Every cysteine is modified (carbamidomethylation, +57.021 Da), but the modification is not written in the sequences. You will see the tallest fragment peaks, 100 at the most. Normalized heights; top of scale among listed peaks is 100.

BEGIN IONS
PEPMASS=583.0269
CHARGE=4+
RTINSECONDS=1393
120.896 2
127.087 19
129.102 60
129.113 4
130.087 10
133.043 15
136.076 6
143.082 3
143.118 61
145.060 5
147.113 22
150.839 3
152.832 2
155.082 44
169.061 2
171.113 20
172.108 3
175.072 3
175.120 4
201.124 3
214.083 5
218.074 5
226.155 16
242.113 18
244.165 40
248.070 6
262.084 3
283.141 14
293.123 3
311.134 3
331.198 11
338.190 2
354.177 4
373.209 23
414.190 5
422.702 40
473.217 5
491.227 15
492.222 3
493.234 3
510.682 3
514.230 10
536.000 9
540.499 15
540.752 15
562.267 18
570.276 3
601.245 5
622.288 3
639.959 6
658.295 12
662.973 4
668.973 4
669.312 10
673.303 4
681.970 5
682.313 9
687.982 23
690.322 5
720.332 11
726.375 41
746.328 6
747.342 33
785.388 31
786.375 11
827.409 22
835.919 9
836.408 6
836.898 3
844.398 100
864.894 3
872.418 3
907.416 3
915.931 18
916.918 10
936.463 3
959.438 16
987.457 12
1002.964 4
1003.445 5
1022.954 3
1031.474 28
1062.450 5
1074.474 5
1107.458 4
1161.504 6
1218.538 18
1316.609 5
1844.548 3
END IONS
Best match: AVPGSSCTPRPSCKPGQACSPK (confident, 99%)
Molecular formula: C94H157N31O32S3; Monoisotopic mass: 2328.0773 Da; Precursor mass error: +0.5 ppm; Bonds covered: 16 of 21; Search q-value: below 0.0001; Protein: Mucin-2 (Fcgbpl1, E9PVG8); Protein's organism: Mus musculus; Order taken from the database: A1-V2, P9-R10, P11-K14
Matched peaks: y1 (147.113); y2 (244.165); y3 (331.198); y4 (491.227); y5 (562.267); y6 (690.322); y7 (747.342); y8 (844.398); y8^2+ (422.702); y12 (1316.609); y14^2+ (785.388); y15^2+ (835.919); y16^2+ (915.931); y17^2+ (959.438); y17^3+ (639.959); y18^2+ (1002.964); y18^3+ (668.973); y19^2+ (1031.474); y19^3+ (687.982); y20^3+ (720.332); y20^4+ (540.499); b2 (171.113); y1-H2O (129.102); y1-NH3 (130.087); y2-H2O (226.155); y4-H2O (473.217); y6-NH3 (673.303); y8-NH3^2+ (414.190); y15-NH3^2+ (827.409); y16-NH3^2+ (907.416); y19-NH3^2+ (1022.954); a2 (143.118); internal-PG-CO (127.087); internal-GS (145.060); internal-PG (155.082); internal-SS (175.072); internal-PGS (242.113); internal-SC (248.070); internal-CT (262.084); internal-PGQ (283.141); internal-PGQA (354.177); internal-PRPSCK (726.375); immonium R (129.113); immonium C(cam) (133.043); y20^4+ isotope (540.752)

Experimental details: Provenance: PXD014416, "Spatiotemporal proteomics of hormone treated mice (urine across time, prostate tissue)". Sample origin: Mus musculus. Recorded for this sample: material: prostate; treatment: untreated; time: 8 weeks. enzyme=trypsin. Setup: Q Exactive, HCD.